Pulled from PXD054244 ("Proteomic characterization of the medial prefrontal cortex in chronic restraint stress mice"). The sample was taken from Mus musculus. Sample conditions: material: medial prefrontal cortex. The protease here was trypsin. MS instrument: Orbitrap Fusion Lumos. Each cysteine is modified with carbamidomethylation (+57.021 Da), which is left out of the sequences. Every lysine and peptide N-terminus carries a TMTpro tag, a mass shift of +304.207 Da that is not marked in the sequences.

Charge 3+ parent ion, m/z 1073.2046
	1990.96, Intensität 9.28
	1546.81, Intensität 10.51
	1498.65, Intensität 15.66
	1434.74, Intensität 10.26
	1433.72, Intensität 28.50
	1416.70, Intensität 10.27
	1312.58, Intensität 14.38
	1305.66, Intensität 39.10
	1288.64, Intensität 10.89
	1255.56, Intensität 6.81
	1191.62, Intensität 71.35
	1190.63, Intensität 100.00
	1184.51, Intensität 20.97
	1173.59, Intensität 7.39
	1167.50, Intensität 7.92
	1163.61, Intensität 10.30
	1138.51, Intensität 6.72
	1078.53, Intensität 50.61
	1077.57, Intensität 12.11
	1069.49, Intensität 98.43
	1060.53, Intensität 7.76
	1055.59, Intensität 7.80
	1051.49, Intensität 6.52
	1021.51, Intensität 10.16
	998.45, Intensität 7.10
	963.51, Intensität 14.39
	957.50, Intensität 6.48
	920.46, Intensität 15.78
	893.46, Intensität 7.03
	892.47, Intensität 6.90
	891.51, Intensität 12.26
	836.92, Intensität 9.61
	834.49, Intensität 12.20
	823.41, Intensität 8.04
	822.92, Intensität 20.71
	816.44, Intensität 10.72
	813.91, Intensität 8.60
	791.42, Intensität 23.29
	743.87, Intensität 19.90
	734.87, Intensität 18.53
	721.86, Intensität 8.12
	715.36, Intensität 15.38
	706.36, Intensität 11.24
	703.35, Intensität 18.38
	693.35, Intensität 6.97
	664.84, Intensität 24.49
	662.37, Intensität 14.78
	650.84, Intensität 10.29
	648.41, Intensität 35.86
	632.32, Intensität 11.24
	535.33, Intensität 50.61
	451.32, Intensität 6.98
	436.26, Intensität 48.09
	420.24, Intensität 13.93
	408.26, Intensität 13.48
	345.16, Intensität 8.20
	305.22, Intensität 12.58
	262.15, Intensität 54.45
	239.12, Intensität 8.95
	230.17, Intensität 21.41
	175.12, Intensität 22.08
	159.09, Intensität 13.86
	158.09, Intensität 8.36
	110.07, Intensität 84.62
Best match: DLEEETGLHTGWIQNGGLFIASNQQR (90%)
Theoretical neutral mass: 3216.6124 Da
Precursor error: -6.4 ppm
Explained intensity: 51%
Cleavages seen: 19 of 25
Source protein: Sarcosine dehydrogenase, mitochondrial (Sardh, Q99LB7)
Protein positions: 137-162
Precursor neutral mass: 3216.592 Da
Peak assignments: 110.07 H immonium, 158.09 y1-NH3+, 159.09 W immonium, 175.12 y1+, 239.12 int(HT), 305.22 cleaved tag, 345.16 int(TGW), 420.24 b1+, 632.32 y5+, 662.37 b3+, 664.84 b9++, 703.35 y6+, 706.36 b10-H2O++, 715.36 b10++, 734.87 b11-H2O++, 743.87 b11++, 791.42 b4+, 816.44 y7+, 836.92 b12++, 892.47 a5+, 893.46 b13++, 920.46 b5+, 957.50 b14++, 963.51 y8+, 1021.51 b6+, 1060.53 b7-H2O+, 1078.53 b7+, 1163.61 a8+, 1173.59 b8-H2O+, 1190.63 y11+, 1191.62 b8+
Likely co-fragmented peptide: MVIWGANAYVTEEDSR/2 at m/z 1073.04, with 262.15 y2+, 535.33 b2+, 648.41 b3+, 834.49 b4+, 891.51 b5+, 998.45 y8+, 1069.49 y9+